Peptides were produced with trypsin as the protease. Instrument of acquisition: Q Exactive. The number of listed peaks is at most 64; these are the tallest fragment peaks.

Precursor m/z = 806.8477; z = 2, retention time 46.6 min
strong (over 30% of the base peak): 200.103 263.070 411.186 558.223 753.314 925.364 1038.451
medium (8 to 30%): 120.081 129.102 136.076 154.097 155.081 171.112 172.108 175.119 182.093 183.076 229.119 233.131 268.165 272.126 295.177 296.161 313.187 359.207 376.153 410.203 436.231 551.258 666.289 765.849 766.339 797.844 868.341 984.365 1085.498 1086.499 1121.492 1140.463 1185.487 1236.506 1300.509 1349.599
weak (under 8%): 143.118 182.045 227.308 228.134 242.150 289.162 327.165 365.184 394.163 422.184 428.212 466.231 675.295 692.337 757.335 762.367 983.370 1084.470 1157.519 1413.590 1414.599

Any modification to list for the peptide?
Yes, the peptide has oxidation on M5.

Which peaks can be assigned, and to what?
| m/z | ion |
|---|---|
| 120.08 | Imm-F |
| 143.12 | LG-CO internal |
| 171.11 | LG internal |
| 172.11 | a2 |
| 175.12 | y1 |
| 182.09 | b2-H2O |
| 183.08 | b2-NH3 |
| 200.10 | b2 |
| 229.12 | LD internal |
| 263.07 | DM[Oxidation] internal |
| 289.16 | y2 |
| 295.18 | b3-H2O |
| 296.16 | b3-NH3 |
| 313.19 | b3 |
| 376.15 | LDM[Oxidation] internal |
| 410.20 | b4-H2O |
| 411.19 | b4-NH3 |
| 428.21 | b4 |
| 436.23 | y3 |
| 551.26 | y4 |
| 558.22 | b5-NH3 |
| 666.29 | y5 |
| 753.31 | y6 |
| 797.84 | precursor-H2O 2+ |
| 868.34 | y7 |
| 925.36 | y8 |
| 1038.45 | y9 |
| 1121.49 | y10-CH4SO |
| 1185.49 | y10 |
| 1236.51 | y11-CH4SO |
| 1300.51 | y11 |
| 1349.60 | y12-CH4SO |
| 1413.59 | y12 |
| 1414.60 | y12 isotope |

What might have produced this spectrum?
QALDM[Oxidation]LGDSDDFNR
Estimated confidence: 99%
Probable co-eluting peptide: VGDMAGVGC[Carbamidomethyl]MVDSC[Carbamidomethyl]R [z=2] - b3 272.13, y3 422.18, y8 984.37, y10 1140.46